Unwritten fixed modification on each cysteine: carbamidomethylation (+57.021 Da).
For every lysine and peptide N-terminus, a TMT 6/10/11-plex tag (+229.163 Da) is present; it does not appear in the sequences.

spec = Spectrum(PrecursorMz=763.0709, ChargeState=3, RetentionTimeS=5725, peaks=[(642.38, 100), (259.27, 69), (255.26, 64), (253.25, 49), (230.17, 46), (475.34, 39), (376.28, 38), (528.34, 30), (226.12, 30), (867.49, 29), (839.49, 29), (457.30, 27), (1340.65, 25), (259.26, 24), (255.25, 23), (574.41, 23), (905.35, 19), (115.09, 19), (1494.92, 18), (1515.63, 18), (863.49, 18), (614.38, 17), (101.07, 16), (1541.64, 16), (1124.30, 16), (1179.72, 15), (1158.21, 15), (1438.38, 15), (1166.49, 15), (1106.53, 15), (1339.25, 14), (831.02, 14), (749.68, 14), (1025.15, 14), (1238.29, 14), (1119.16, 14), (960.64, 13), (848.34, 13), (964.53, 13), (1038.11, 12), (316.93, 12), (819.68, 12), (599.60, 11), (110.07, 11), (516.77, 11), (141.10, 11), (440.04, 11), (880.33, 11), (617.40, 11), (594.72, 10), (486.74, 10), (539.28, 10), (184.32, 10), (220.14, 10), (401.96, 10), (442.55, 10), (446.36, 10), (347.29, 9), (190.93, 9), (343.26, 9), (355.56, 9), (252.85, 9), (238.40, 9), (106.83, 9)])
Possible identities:
1. INANPQPAQCTECVVK: very strong, 99%
Mass error: +1.9 ppm | Bond coverage: 10 of 15 | Species: Mytilus galloprovincialis | Precursor neutral mass: 2286.191 Da | Residues whose order the peaks leave open: P5-Q6, A8-T11, E12-C13
Peak annotations:
- y1 +K, 376.28
- y2 +V, 475.34
- y3 +V, 574.41
- y5 +EC, 863.49
- b1 +I, 343.26
- b2 +N, 457.30
- b3 +A, 528.34
- b4 +N, 642.38
- b6 +PQ, 867.49
- b7 +P, 964.53
- y7-H2O, 1106.53
- a4, 614.38
- a6, 839.49
- imm(Q), 101.07
- cleaved tag, 230.17

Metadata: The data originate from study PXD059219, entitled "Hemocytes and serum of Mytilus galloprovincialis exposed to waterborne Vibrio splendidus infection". Sample organism: Mytilus galloprovincialis. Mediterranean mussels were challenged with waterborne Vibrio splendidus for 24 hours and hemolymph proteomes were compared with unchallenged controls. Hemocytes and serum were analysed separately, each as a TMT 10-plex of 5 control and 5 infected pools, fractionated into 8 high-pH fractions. Recorded for this sample: run type: fraction series; material: hemocytes; tmt mix: 5 control and 5 Vibrio splendidus infected pools; fraction: high pH fraction 5. Proteins were proteolysed with trypsin. The measurements were made on LTQ Orbitrap Elite.